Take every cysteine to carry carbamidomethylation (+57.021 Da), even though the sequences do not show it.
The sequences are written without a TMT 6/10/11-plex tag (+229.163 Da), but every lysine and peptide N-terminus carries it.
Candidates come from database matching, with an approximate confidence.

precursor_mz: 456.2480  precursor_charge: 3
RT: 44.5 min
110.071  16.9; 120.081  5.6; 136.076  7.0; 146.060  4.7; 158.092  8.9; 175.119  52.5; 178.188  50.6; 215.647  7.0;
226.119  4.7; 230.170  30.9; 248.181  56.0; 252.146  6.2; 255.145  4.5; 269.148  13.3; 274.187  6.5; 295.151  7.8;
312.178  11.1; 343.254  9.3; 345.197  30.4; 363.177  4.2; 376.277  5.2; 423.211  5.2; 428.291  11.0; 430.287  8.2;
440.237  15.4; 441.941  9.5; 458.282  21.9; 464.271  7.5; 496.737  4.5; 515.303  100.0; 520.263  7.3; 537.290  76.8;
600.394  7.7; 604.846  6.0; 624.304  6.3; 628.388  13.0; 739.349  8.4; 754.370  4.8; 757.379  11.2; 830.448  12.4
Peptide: DIGISDPQHR 0.99
PTMs: only the fixed ones
Explained intensity: 67%
Bond coverage: 8 of 9
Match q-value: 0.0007
Observed mass: 1365.722 Da
Peak identities: immonium H at 110.071, y1-NH3 at 158.092, y1 at 175.119, int PQ at 226.119, cleaved tag at 230.170, y4++ at 269.148, y2-NH3 at 295.151, y2 at 312.178, b1 at 345.197, int PQH at 363.177, y3-NH3 at 423.211, a2 at 430.287, y3 at 440.237, b2 at 458.282, b3 at 515.303, y4-NH3 at 520.263, y4 at 537.290, a4 at 600.394, b4 at 628.388, y6 at 739.349, b6 at 830.448

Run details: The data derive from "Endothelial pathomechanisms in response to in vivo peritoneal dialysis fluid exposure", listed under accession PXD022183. Taxon: Homo sapiens. Enzyme: trypsin. Which instrument and fragmentation? Q Exactive and HCD.